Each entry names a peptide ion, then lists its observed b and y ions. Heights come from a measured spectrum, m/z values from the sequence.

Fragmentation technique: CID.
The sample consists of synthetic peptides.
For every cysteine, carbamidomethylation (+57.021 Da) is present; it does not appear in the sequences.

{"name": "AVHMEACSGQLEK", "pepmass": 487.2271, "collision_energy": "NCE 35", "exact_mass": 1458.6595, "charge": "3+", "mz": [147.113, 171.113, 195.123, 220.110, 259.153, 276.155, 284.631, 287.663, 308.172, 320.150, 331.179, 389.239, 400.165, 411.195, 439.212, 443.681, 446.713, 472.192, 511.235, 517.298, 536.221, 568.255, 574.320, 576.755, 592.763, 639.292, 645.284, 657.284, 661.352, 694.818, 799.323, 821.382, 886.355, 892.419, 943.376, 1071.435], "intensity": [4, 1, 1, 1, 1, 7, 1, 2, 2, 11, 21, 17, 95, 28, 2, 37, 9, 10, 1, 8, 11, 10, 42, 3, 16, 24, 5, 33, 100, 1, 12, 6, 2, 1, 1, 1], "label": ["y1+", "b2+", "y3++", "b4++", "y4++", "y2+", "b5++", "y5++", "b3+", "b6++", "y6++", "y3+", "b7++", "y7++", "b4+", "b8++", "y8++", "b9++", "y9++", "y4+", "b10++", "b5+", "y5+", "y10++", "b11++", "b6+", "y11++", "b12++", "y6+", "y12++", "b7+", "y7+", "b8+", "y8+", "b9+", "b10+"]}

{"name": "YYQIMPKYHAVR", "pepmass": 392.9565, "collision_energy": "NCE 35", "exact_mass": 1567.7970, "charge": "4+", "mz": [173.116, 175.119, 215.787, 241.645, 274.187, 290.836, 323.177, 327.134, 334.517, 345.224, 372.211, 387.224, 414.897, 432.546, 435.751, 455.193, 465.569, 469.252, 482.283, 501.271, 557.813, 568.277, 621.842, 645.347, 699.317, 773.442, 870.494], "intensity": [2, 2, 1, 1, 3, 7, 2, 11, 4, 7, 7, 11, 38, 1, 81, 7, 1, 100, 3, 10, 25, 13, 1, 3, 1, 1, 1], "label": ["y3++", "y1+", "y5+++", "y4++", "y2+", "y7+++", "y5++", "b2+", "y8+++", "y3+", "y9+++", "y6++", "y10+++", "b10+++", "y7++", "b3+", "b11+++", "y11+++", "y4+", "y8++", "y9++", "b4+", "y10++", "y5+", "b5+", "y6+", "y7+"]}

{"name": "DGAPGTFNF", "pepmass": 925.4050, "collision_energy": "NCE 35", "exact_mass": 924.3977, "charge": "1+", "mz": [280.129, 341.146, 398.167, 427.198, 499.215, 528.245, 585.267, 646.283, 682.320, 753.357, 760.326, 810.378], "intensity": [1, 1, 1, 1, 2, 1, 1, 6, 100, 5, 5, 1], "label": ["y2+", "b4+", "b5+", "y3+", "b6+", "y4+", "y5+", "b7+", "y6+", "y7+", "b8+", "y8+"]}

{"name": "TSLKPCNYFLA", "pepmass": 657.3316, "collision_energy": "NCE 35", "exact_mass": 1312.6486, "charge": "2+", "mz": [189.087, 203.139, 264.163, 302.171, 344.178, 350.207, 401.200, 430.266, 482.731, 513.271, 527.319, 556.266, 563.292, 606.808, 612.808, 627.314, 687.349, 787.344, 801.392, 884.397, 964.456, 1012.492, 1111.524, 1125.576, 1212.608, 1224.608], "intensity": [1, 7, 1, 3, 1, 4, 1, 17, 9, 3, 2, 43, 5, 1, 100, 3, 4, 1, 6, 21, 22, 7, 52, 2, 1, 1], "label": ["b2+", "y2+", "b5++", "b3+", "b6++", "y3+", "b7++", "b4+", "b8++", "y4+", "b5+", "b9++", "y9++", "y10++", "b10++", "y5+", "b6+", "y6+", "b7+", "y7+", "b8+", "y8+", "b9+", "y9+", "y10+", "b10+"]}

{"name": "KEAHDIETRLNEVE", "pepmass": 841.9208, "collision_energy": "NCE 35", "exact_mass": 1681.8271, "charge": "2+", "mz": [247.129, 258.145, 329.182, 376.171, 412.201, 466.241, 490.214, 495.249, 540.775, 581.268, 597.317, 603.298, 609.304, 654.339, 677.833, 694.352, 713.352, 718.860, 759.400, 768.394, 777.873, 823.394, 860.447, 924.442, 989.490, 1080.543, 1102.574, 1193.627, 1217.601, 1307.670, 1354.660, 1425.697, 1436.713, 1535.781, 1554.740], "intensity": [1, 1, 2, 1, 1, 8, 1, 1, 1, 17, 1, 1, 1, 12, 8, 8, 12, 43, 20, 100, 11, 14, 23, 2, 16, 4, 27, 4, 21, 1, 10, 8, 1, 1, 1], "label": ["y2+", "b2+", "b3+", "y3+", "b7++", "b4+", "y4+", "y8++", "b9++", "b5+", "b10++", "y5+", "y10++", "b11++", "y11++", "b6+", "y12++", "b12++", "y6+", "b13++", "y13++", "b7+", "y7+", "b8+", "y8+", "b9+", "y9+", "b10+", "y10+", "b11+", "y11+", "y12+", "b12+", "b13+", "y13+"]}

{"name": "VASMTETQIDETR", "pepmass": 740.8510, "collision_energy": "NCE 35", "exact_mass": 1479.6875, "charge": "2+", "mz": [258.145, 276.167, 381.193, 389.185, 405.209, 490.233, 496.238, 520.236, 546.762, 612.282, 619.276, 633.320, 655.798, 691.317, 720.323, 761.379, 848.382, 862.427, 961.466, 991.469, 1076.493, 1092.517, 1205.535, 1223.557, 1306.583, 1310.589, 1381.626], "intensity": [11, 22, 2, 3, 24, 9, 4, 82, 12, 14, 23, 61, 73, 10, 13, 46, 23, 100, 41, 64, 30, 80, 18, 14, 7, 16, 1], "label": ["b3+", "y2+", "y6++", "b4+", "y3+", "b5+", "y8++", "y4+", "y9++", "y10++", "b6+", "y5+", "y11++", "y12++", "b7+", "y6+", "b8+", "y7+", "b9+", "y8+", "b10+", "y9+", "b11+", "y10+", "b12+", "y11+", "y12+"]}

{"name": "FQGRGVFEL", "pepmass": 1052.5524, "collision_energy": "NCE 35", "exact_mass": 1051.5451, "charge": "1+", "mz": [333.156, 408.213, 489.257, 507.281, 546.278, 564.303, 645.347, 720.404, 777.425, 792.415, 905.484, 921.458], "intensity": [1, 1, 25, 1, 5, 1, 6, 5, 15, 14, 5, 100], "label": ["b3+", "y3+", "b4+", "y4+", "b5+", "y5+", "b6+", "y6+", "y7+", "b7+", "y8+", "b8+"]}

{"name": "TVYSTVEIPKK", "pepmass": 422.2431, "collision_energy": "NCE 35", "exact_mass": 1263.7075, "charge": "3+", "mz": [138.108, 147.113, 201.123, 243.176, 275.208, 307.697, 357.231, 364.187, 372.261, 407.755, 451.219, 451.271, 485.345, 532.803, 552.266, 559.808, 582.337, 614.387, 651.335, 713.456, 780.377, 814.503, 893.461, 901.535, 990.514], "intensity": [1, 1, 8, 1, 1, 1, 1, 1, 1, 1, 2, 2, 1, 100, 1, 1, 2, 1, 1, 1, 1, 1, 1, 1, 1], "label": ["y2++", "y1+", "b2+", "y4++", "y2+", "y5++", "y6++", "b3+", "y3+", "y7++", "b4+", "y8++", "y4+", "y9++", "b5+", "b10++", "y10++", "y5+", "b6+", "y6+", "b7+", "y7+", "b8+", "y8+", "b9+"]}

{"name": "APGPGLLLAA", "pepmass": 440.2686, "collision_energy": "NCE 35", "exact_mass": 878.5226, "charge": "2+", "mz": [161.092, 226.119, 274.176, 323.171, 380.193, 387.260, 493.277, 500.344, 606.361, 654.419, 711.440, 719.445, 790.482], "intensity": [23, 1, 12, 2, 1, 25, 23, 1, 19, 2, 1, 100, 93], "label": ["y2+", "b3+", "y3+", "b4+", "b5+", "y4+", "b6+", "y5+", "b7+", "y7+", "y8+", "b8+", "b9+"]}

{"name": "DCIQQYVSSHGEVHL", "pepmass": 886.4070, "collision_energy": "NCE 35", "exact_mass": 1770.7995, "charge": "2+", "mz": [269.161, 276.065, 368.229, 389.149, 433.212, 497.272, 517.208, 554.293, 564.278, 628.307, 638.275, 645.266, 691.352, 692.336, 748.878, 752.330, 778.384, 808.329, 820.860, 828.894, 865.416, 907.398, 964.485, 994.430, 1081.462, 1127.548, 1218.521, 1255.607, 1275.542, 1383.665, 1404.585, 1496.749, 1503.653, 1656.780], "intensity": [9, 7, 8, 7, 1, 3, 7, 21, 1, 9, 3, 11, 23, 17, 13, 6, 24, 26, 97, 100, 90, 13, 46, 5, 5, 46, 11, 20, 5, 10, 21, 2, 41, 1], "label": ["y2+", "b2+", "y3+", "b3+", "y8++", "y4+", "b4+", "y5+", "y10++", "y11++", "b11++", "b5+", "y6+", "y12++", "y13++", "b13++", "y7+", "b6+", "b14++", "y14++", "y8+", "b7+", "y9+", "b8+", "b9+", "y10+", "b10+", "y11+", "b11+", "y12+", "b12+", "y13+", "b13+", "y14+"]}

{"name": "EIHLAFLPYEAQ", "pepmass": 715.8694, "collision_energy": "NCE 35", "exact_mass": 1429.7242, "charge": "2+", "mz": [218.114, 243.134, 347.156, 356.195, 380.193, 461.263, 493.277, 510.219, 564.314, 607.272, 607.316, 642.835, 711.382, 720.356, 824.466, 867.425, 921.519, 938.462, 1051.546, 1084.583, 1188.605, 1213.625, 1284.662, 1301.689], "intensity": [2, 1, 2, 1, 2, 14, 4, 2, 9, 82, 82, 95, 1, 1, 100, 4, 3, 1, 1, 11, 1, 21, 21, 6], "label": ["y2+", "b2+", "y3+", "b6++", "b3+", "b8++", "b4+", "y4+", "b5+", "y5+", "b10++", "b11++", "b6+", "y6+", "b7+", "y7+", "b8+", "y8+", "y9+", "b9+", "y10+", "b10+", "b11+", "y11+"]}

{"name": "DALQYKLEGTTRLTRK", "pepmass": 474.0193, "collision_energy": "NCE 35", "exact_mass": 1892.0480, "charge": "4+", "mz": [147.113, 152.111, 173.120, 187.071, 225.154, 259.176, 292.519, 300.155, 303.214, 311.526, 337.227, 354.540, 360.190, 392.235, 404.262, 416.732, 434.933, 438.275, 466.785, 481.253, 489.288, 497.272, 509.764, 517.346, 530.954, 531.307, 531.974, 560.288, 569.669, 582.988, 587.849, 591.277, 593.348, 610.812, 651.896, 673.447, 719.372, 733.428, 745.404, 774.494, 795.928, 797.457, 832.456, 875.542, 889.518, 961.499], "intensity": [1, 1, 1, 5, 1, 1, 1, 3, 1, 1, 2, 1, 1, 2, 1, 1, 3, 1, 6, 1, 27, 1, 1, 1, 3, 3, 49, 1, 100, 1, 7, 1, 1, 1, 1, 1, 1, 1, 1, 1, 1, 1, 1, 1, 1, 1], "label": ["y1+", "y2++", "y4+++", "b2+", "y5+++", "y4++", "y7+++", "b3+", "y2+", "y8+++", "y5++", "y9+++", "b6++", "y10+++", "y3+", "b7++", "y11+++", "y7++", "y8++", "b8++", "y12+++", "b13+++", "b9++", "y4+", "b14+++", "y9++", "y13+++", "b10++", "y14+++", "b15+++", "y10++", "b5+", "y15+++", "b11++", "y11++", "y5+", "b6+", "y12++", "b13++", "y6+", "b14++", "y13++", "b7+", "y7+", "y15++", "b8+"]}

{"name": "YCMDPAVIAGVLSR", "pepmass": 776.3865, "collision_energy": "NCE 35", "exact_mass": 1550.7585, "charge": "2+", "mz": [262.151, 324.101, 358.227, 375.235, 443.279, 455.142, 474.303, 491.806, 531.325, 549.319, 570.169, 602.362, 667.221, 694.855, 715.446, 738.259, 814.515, 837.327, 885.552, 950.411, 982.604, 1021.448, 1078.470, 1097.631, 1177.538, 1228.672, 1290.622, 1377.654, 1388.703], "intensity": [3, 31, 2, 15, 1, 6, 3, 2, 19, 1, 43, 34, 2, 5, 54, 8, 9, 43, 4, 23, 100, 14, 4, 36, 21, 58, 7, 4, 1], "label": ["y2+", "b2+", "y7++", "y3+", "y9++", "b3+", "y4+", "y10++", "y5+", "y11++", "b4+", "y6+", "b5+", "y13++", "y7+", "b6+", "y8+", "b7+", "y9+", "b8+", "y10+", "b9+", "b10+", "y11+", "b11+", "y12+", "b12+", "b13+", "y13+"]}

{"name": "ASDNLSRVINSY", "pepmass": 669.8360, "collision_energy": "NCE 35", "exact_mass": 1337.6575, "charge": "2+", "mz": [269.113, 274.103, 372.685, 376.208, 383.156, 388.146, 422.220, 476.267, 496.240, 501.230, 533.288, 535.783, 579.299, 588.262, 590.801, 595.309, 634.318, 744.363, 751.410, 838.442, 843.432, 951.526, 956.516, 1065.569, 1070.559, 1157.591, 1180.596, 1267.628], "intensity": [16, 1, 1, 1, 25, 1, 3, 1, 9, 10, 1, 15, 48, 3, 3, 9, 1, 15, 6, 20, 36, 2, 100, 1, 28, 3, 1, 1], "label": ["y2+", "b3+", "b7++", "y6++", "y3+", "b4+", "b8++", "y8++", "y4+", "b5+", "y9++", "b10++", "b11++", "b6+", "y10++", "y5+", "y11++", "b7+", "y6+", "y7+", "b8+", "y8+", "b9+", "y9+", "b10+", "b11+", "y10+", "y11+"]}